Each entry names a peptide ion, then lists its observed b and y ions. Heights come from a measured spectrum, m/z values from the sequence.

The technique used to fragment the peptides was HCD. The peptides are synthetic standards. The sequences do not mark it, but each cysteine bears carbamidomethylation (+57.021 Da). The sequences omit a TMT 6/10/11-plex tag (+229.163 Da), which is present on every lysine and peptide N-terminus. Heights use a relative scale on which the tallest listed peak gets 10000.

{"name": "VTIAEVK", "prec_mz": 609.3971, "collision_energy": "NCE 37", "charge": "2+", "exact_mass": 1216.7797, "mass": [329.239, 376.276, 430.286, 475.344, 543.370, 604.387, 614.407, 675.424, 743.450, 788.508, 842.518, 889.556], "y": [7900, 6699, 6299, 5400, 3899, 3701, 3999, 7500, 6499, 3401, 3000, 10000], "annotation": ["b1", "y1", "b2", "y2", "b3", "y3", "b4", "y4", "b5", "y5", "b6", "y6"]}

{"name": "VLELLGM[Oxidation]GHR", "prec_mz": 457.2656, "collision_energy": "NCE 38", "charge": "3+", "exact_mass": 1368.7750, "mass": [175.119, 258.621, 287.132, 312.178, 329.239, 343.674, 369.199, 442.323, 516.235, 571.365, 573.256, 684.449, 686.340, 797.533, 854.555], "y": [1400, 200, 600, 300, 1899, 200, 1400, 2700, 400, 10000, 2800, 3899, 600, 100, 200], "annotation": ["y1", "y4 2+", "y5 2+", "y2", "b1", "y6 2+", "y3", "b2", "y4", "b3", "y5", "b4", "y6", "b5", "b6"]}

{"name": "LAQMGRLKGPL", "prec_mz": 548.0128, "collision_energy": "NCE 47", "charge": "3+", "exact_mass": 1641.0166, "mass": [132.102, 229.155, 286.176, 343.254, 414.291, 443.760, 485.324, 500.302, 542.350, 550.844, 614.873, 643.434, 650.392, 673.390, 707.442, 730.412, 756.518, 999.597, 1100.681, 1228.740, 1299.777], "y": [700, 5801, 1400, 9302, 9102, 1899, 500, 200, 10000, 400, 900, 3601, 1899, 2100, 500, 1899, 1500, 1000, 400, 300, 500], "annotation": ["y1", "y2", "y3", "b1", "b2", "b6 2+", "y7 2+", "b7 2+", "b3", "y8 2+", "y9 2+", "y4", "y10 2+", "b4", "b9 2+", "b5", "y5", "b7", "y8", "y9", "y10"]}

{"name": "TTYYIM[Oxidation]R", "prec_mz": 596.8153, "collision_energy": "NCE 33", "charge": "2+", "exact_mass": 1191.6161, "mass": [175.119, 322.154, 331.218, 432.266, 435.238, 595.329, 598.302, 758.392, 761.365, 862.413, 871.476, 1018.512], "y": [10000, 200, 2700, 1700, 200, 4900, 200, 6899, 300, 500, 4399, 600], "annotation": ["y1", "y2", "b1", "b2", "y3", "b3", "y4", "b4", "y5", "y6", "b5", "b6"]}

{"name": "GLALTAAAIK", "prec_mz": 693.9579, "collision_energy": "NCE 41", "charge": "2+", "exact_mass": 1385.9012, "mass": [287.192, 376.276, 400.276, 471.313, 489.360, 560.397, 584.397, 631.434, 702.471, 756.482, 803.519, 827.519, 898.556, 916.603, 987.640, 1011.640, 1100.724], "y": [5000, 8101, 7002, 10000, 3799, 3601, 5601, 3201, 2700, 4600, 3000, 5698, 4500, 1400, 1100, 1100, 200], "annotation": ["b1", "y1", "b2", "b3", "y2", "y3", "b4", "y4", "y5", "b6", "y6", "b7", "b8", "y7", "y8", "b9", "y9"]}

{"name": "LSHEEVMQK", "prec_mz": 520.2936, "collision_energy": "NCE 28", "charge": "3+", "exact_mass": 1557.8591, "mass": [252.671, 284.176, 318.191, 348.698, 367.725, 376.276, 413.219, 430.286, 462.753, 504.334, 528.273, 567.345, 592.303, 635.375, 696.388, 734.443, 825.430, 863.486, 924.499], "y": [300, 1100, 700, 2500, 200, 2300, 10000, 400, 7402, 3799, 1300, 900, 500, 4600, 400, 1500, 800, 600, 400], "annotation": ["y2 2+", "b3 2+", "y3 2+", "b4 2+", "y4 2+", "y1", "b5 2+", "b2", "b6 2+", "y2", "b7 2+", "b3", "b8 2+", "y3", "b4", "y4", "b5", "y5", "b6"]}

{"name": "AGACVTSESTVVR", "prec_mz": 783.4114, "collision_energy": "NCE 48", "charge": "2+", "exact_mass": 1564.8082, "mass": [175.119, 274.187, 301.207, 358.229, 373.256, 429.266, 474.303, 589.297, 688.365, 690.378, 777.410, 789.413, 876.445, 878.458, 1005.487, 1092.519, 1137.557, 1265.615], "y": [10000, 1400, 3899, 3999, 1000, 4800, 700, 8901, 3000, 300, 500, 1700, 600, 400, 600, 300, 200, 200], "annotation": ["y1", "y2", "b1", "b2", "y3", "b3", "y4", "b4", "b5", "y6", "y7", "b6", "b7", "y8", "b8", "b9", "y10", "y12"]}

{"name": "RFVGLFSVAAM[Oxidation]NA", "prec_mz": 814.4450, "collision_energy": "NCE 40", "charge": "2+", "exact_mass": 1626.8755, "mass": [204.098, 351.133, 386.271, 475.295, 518.811, 533.340, 568.345, 603.863, 632.408, 639.382, 689.430, 802.514, 949.582, 1036.614, 1135.682, 1206.720, 1277.757], "y": [1100, 800, 1200, 2800, 10000, 400, 6699, 8101, 400, 2600, 600, 1300, 800, 2800, 1500, 1200, 700], "annotation": ["y2", "y3", "b1", "b6 2+", "b7 2+", "b2", "b8 2+", "b9 2+", "b3", "b10 2+", "b4", "b5", "b6", "b7", "b8", "b9", "b10"]}

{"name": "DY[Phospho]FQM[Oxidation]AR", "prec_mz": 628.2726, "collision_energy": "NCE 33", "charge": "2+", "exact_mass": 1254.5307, "mass": [175.119, 246.156, 345.197, 393.191, 668.318, 735.295, 863.354, 911.348, 1010.389, 1081.426], "y": [10000, 5698, 5400, 900, 600, 3601, 6299, 1200, 1700, 1899], "annotation": ["y1", "y2", "b1", "y3", "y5", "b3", "b4", "y6", "b5", "b6"]}

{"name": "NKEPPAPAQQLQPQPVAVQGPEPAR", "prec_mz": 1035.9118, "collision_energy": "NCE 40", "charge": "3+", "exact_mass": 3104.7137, "mass": [175.119, 343.209, 344.213, 351.239, 415.760, 464.287, 512.813, 548.332, 569.304, 596.858, 626.326, 632.377, 696.406, 701.471, 754.384, 760.435, 830.514, 853.453, 924.490, 927.566, 1023.558, 1095.656, 1120.611, 1248.670, 1263.746, 1345.722, 1391.805, 1473.781, 1586.865, 1714.923], "y": [1899, 3799, 1000, 500, 3501, 4399, 1200, 5801, 1100, 500, 2000, 2300, 2200, 2300, 1100, 1500, 8501, 1500, 1801, 1801, 600, 3201, 6499, 700, 900, 10000, 400, 900, 1000, 400], "annotation": ["y1", "y3", "b1", "b2 2+", "b3 2+", "b4 2+", "b5 2+", "b6 2+", "y5", "b7 2+", "y6", "b8 2+", "b9 2+", "b2", "y7", "b10 2+", "b3", "y8", "y9", "b4", "y10", "b6", "y11", "y12", "b8", "y13", "b9", "y14", "y15", "y16"]}

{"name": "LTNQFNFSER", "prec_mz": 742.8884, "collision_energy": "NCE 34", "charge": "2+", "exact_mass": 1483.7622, "mass": [175.119, 304.162, 343.254, 391.194, 444.302, 521.241, 538.262, 558.345, 652.305, 686.403, 799.373, 833.472, 927.432, 947.515, 1041.475, 1094.583, 1142.522, 1181.615, 1310.658], "y": [10000, 900, 6802, 1200, 2400, 700, 900, 2000, 800, 3899, 1000, 1700, 600, 2000, 1000, 700, 3000, 400, 900], "annotation": ["y1", "y2", "b1", "y3", "b2", "y8 2+", "y4", "b3", "y5", "b4", "y6", "b5", "y7", "b6", "y8", "b7", "y9", "b8", "b9"]}